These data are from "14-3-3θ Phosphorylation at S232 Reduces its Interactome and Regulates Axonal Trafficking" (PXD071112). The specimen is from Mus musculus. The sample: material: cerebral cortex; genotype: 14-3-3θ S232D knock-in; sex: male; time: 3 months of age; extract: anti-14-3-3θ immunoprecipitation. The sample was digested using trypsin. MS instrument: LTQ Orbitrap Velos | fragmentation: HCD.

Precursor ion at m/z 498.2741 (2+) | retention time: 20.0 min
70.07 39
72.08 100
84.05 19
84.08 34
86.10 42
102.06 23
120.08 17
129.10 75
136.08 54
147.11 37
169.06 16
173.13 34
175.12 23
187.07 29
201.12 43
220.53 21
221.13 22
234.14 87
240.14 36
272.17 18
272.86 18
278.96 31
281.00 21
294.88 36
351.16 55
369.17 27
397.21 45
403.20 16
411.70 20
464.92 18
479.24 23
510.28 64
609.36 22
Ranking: {"EGVTVLYSK": "99%"}
Chemical formula: C45H74N10O15
Precursor mass error: +0.1 ppm
Share of listed intensity explained: 64%
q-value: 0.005
From protein: HECT-type E3 ubiquitin transferase (Herc1, E9PZP8)
Measured neutral mass: 994.534 Da
Peaks accounted for: y1 147.11, y2 234.14, y3 397.21, y4 510.28, y5 609.36, b2 187.07, y1-H2O 129.10, b2-H2O 169.06, b4-H2O 369.17, a1 102.06, internal VT-CO 173.13, internal VT 201.12, Imm-V 72.08, Imm-E-H2O 84.05, Imm-K-NH3 84.08, Imm-L/I 86.10, Imm-Y 136.08